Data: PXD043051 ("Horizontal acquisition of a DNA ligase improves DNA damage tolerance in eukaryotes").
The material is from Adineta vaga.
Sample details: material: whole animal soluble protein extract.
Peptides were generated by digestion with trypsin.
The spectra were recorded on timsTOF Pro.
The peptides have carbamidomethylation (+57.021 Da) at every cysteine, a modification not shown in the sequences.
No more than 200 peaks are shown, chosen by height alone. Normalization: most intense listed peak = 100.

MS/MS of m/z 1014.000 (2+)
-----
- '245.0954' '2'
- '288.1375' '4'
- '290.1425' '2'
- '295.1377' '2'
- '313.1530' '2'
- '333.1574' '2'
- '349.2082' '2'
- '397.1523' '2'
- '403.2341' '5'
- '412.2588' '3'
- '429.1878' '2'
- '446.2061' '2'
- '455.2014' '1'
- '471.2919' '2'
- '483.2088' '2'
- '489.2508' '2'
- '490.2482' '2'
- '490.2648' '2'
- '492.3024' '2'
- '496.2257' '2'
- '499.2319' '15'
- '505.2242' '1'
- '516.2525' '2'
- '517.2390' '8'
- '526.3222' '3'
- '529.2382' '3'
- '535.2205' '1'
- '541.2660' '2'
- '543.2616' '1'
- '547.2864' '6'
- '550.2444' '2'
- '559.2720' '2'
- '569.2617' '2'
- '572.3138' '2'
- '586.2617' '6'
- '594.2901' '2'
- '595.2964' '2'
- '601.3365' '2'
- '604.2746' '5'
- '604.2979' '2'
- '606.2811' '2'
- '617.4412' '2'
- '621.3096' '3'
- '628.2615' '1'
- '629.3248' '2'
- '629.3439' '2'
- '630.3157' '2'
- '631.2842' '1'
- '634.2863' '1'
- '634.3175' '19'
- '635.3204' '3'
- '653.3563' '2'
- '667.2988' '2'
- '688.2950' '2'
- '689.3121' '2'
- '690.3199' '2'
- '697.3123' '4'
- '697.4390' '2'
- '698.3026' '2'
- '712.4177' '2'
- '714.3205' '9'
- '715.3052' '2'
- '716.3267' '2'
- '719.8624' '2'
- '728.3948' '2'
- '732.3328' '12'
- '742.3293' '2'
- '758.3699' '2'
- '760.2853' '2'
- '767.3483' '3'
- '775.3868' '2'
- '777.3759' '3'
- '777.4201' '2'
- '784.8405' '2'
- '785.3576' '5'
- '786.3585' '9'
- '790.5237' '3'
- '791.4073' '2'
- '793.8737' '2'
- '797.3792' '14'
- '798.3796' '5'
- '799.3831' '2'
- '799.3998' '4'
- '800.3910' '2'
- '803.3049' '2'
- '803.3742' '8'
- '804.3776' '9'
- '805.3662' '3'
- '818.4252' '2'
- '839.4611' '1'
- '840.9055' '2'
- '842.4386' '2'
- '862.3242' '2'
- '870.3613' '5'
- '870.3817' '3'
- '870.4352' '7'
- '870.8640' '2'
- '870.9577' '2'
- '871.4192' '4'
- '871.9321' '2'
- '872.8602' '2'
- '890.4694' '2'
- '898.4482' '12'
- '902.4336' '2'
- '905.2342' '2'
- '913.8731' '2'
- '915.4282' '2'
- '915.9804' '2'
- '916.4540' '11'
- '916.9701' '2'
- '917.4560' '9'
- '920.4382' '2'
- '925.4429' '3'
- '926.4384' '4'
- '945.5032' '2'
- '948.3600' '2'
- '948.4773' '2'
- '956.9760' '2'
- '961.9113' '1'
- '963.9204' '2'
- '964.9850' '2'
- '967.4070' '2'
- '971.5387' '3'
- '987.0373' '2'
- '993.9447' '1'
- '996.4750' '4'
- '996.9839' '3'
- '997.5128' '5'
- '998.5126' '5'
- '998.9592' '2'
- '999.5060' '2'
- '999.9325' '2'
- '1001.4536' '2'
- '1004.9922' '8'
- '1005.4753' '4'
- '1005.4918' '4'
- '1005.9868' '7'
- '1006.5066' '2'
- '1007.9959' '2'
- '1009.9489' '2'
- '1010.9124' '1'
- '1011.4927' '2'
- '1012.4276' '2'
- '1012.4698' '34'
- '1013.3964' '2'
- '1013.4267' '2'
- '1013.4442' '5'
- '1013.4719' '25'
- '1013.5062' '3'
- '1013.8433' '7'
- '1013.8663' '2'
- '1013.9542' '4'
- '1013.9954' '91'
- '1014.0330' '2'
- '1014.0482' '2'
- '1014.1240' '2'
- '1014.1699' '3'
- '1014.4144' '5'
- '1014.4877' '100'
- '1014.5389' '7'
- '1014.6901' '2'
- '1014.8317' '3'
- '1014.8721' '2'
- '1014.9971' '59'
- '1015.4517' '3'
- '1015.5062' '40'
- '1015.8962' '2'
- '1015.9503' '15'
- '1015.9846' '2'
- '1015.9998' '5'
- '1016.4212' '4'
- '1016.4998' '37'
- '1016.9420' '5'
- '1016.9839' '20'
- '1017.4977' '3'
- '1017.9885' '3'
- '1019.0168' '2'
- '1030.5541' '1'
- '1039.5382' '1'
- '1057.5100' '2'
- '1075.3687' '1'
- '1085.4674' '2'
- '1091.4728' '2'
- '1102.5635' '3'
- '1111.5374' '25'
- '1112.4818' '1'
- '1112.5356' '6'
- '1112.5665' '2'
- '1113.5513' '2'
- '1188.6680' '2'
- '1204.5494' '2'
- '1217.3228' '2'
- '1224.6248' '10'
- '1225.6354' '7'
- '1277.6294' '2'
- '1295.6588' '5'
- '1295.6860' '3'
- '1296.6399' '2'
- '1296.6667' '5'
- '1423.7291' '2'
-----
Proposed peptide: TWGTASQAIVSQYSGSLDR
Assignment confidence: 0.99
Calculated mass: 2025.9756 Da | Share of listed intensity explained: 36% | Bonds covered: 14 of 18 | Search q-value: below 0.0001 | Observed mass: 2025.985 Da
Fragment assignments:
288.1375,b2
290.1425,y2
403.2341,y3
412.2588,QAIV internal
446.2061,b4
489.2508,a5
490.2648,y4
499.2319,b5-H2O
517.2390,b5
547.2864,y5
586.2617,b6-H2O
604.2746,b6
604.2979,y11-NH3++
634.3175,y6
635.3204,y6 13C
714.3205,b7-H2O
715.3052,b7-NH3
732.3328,b7
785.3576,b8-H2O
791.4073,y15++
797.3792,y7
798.3796,y7 13C
799.3831,y7 13C2
800.3910,y7 13C3
803.3742,b8
870.4352,y17++
898.4482,b9-H2O
916.4540,b9
917.4560,b9 13C
925.4429,y8
997.5128,b10-H2O
998.5126,b10-H2O 13C
1004.9922,precursor-H2O++
1005.4753,precursor-NH3++
1005.4918,precursor-H2O++ 13C
1005.9868,precursor-H2O++ 13C2
1013.9954,precursor++
1102.5635,b11
1111.5374,y10
1112.5356,y10 13C
1224.6248,y11
1225.6354,y11 13C
1295.6588,y12
1296.6667,y12 13C
1423.7291,y13